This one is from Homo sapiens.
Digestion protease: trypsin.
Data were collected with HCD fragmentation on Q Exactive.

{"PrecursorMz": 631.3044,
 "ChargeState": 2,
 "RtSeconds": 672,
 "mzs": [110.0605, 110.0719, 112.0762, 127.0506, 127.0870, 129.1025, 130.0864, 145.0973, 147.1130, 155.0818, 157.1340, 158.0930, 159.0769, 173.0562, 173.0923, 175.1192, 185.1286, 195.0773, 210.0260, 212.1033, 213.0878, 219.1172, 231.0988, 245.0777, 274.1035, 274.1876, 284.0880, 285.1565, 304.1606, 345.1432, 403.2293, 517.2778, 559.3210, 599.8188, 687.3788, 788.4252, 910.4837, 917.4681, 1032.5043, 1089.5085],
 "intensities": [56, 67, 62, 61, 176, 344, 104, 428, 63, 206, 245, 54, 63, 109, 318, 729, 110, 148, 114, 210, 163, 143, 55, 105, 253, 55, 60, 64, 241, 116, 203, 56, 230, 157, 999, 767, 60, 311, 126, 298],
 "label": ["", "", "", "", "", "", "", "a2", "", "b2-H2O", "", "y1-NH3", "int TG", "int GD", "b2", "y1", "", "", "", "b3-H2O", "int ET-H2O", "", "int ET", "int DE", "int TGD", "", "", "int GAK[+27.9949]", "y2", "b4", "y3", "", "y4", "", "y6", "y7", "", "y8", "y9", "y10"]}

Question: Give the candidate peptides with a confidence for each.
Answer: ATGDETGAK[+27.9949]VER
Estimated confidence: 90%

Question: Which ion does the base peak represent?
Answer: The signal at m/z 687.3788 is annotated y6: the last 6 residues (GAKVER), charge 1+.

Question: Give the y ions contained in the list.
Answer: y1, y2, y3, y4, y6, y7, y8, y9 and y10.

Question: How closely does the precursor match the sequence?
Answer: Expected m/z 631.3046; deviation -0.3 ppm.

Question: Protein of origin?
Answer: Small ribosomal subunit protein eS1 (RPS3A, P61247), residues 241 to 252.